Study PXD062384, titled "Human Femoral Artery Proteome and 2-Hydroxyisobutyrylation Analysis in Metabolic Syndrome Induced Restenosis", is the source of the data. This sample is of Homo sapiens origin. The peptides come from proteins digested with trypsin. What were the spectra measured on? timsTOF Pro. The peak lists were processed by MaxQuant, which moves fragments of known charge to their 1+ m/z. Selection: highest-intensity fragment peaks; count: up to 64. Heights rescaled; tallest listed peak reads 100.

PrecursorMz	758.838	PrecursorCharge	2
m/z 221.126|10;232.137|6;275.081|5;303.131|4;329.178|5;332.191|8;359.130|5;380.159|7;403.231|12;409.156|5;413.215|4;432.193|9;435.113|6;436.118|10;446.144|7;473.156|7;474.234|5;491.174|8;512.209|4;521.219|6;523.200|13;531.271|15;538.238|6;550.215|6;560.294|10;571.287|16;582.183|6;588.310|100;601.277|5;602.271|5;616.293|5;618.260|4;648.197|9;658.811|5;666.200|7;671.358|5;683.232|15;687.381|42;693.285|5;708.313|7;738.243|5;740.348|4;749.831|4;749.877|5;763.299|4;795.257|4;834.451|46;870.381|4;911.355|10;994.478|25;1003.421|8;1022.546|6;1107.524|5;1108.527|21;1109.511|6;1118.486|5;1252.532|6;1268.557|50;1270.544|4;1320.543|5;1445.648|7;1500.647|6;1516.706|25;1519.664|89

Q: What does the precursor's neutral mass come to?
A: Take the m/z, subtract 1.00728, multiply what remains by 2, and you get 1515.661 Da.

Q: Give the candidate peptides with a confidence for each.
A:
* TFC[Carbamidomethyl]NC[Carbamidomethyl]FVGQAGQK 99%

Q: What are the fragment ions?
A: 275.081 int(C[Carbamidomethyl]N); 332.191 y3; 403.231 y4; 409.156 b3; 435.113 int(C[Carbamidomethyl]NC[Carbamidomethyl]); 521.219 int(NC[Carbamidomethyl]FV); 523.200 b4; 571.287 y6-NH3; 582.183 int(FC[Carbamidomethyl]NC[Carbamidomethyl]); 588.310 y6; 666.200 b5-NH3; 683.232 b5; 687.381 y7; 708.313 y12²⁺; 749.831 precursor-H2O²⁺; 834.451 y8; 911.355 b7-H2O; 994.478 y9; 1108.527 y10; 1268.557 y11

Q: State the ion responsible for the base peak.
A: m/z 588.310 corresponds to y6, i.e. the last 6 residues (GQAGQK), charge 1+.

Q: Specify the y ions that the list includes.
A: y3, y4, y6, y7, y8, y9, y10, y11 and y12.

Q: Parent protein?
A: Phospholipase A-2-activating protein (PLAA, Q9Y263), residues 662 to 674.

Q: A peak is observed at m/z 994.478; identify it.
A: Ion y9 is the peak at m/z 994.478: the last 9 residues (CFVGQAGQK), charge 1+.